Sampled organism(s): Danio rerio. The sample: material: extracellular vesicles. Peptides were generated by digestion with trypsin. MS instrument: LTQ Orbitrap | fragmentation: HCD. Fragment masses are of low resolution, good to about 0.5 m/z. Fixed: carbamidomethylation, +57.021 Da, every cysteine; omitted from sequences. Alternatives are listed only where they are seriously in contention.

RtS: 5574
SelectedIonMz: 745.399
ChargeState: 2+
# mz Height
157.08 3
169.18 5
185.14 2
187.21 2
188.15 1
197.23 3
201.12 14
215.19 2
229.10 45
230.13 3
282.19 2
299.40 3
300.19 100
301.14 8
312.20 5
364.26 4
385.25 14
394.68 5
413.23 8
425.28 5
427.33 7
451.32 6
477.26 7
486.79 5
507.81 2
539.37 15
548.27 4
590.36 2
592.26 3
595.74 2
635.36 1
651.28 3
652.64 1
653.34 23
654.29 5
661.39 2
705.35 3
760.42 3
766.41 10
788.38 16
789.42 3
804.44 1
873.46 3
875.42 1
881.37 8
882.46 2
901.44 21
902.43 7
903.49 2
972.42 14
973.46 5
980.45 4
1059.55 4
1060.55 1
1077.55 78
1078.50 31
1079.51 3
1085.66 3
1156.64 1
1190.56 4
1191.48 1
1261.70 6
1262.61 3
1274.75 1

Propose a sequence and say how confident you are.
VEALPVDLPEHIAS
Conf.: high, 99%
Could also be: none

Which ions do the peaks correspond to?
427.33 [y4], 653.34 [y6], 766.41 [y7], 881.37 [y8], 980.45 [y9], 1077.55 [y10], 539.37 [y10(2+)], 1190.56 [y11], 595.74 [y11(2+)], 1261.70 [y12], 229.10 [b2], 300.19 [b3], 413.23 [b4], 635.36 [y6-18], 1059.55 [y10-18], 282.19 [b3-18], 201.12 [a2], 385.25 [a4], 654.29 [y6 M+1], 882.46 [y8 M+1], 1060.55 [y10-18 M+1], 1078.50 [y10 M+1], 1191.48 [y11 M+1], 1262.61 [y12 M+1]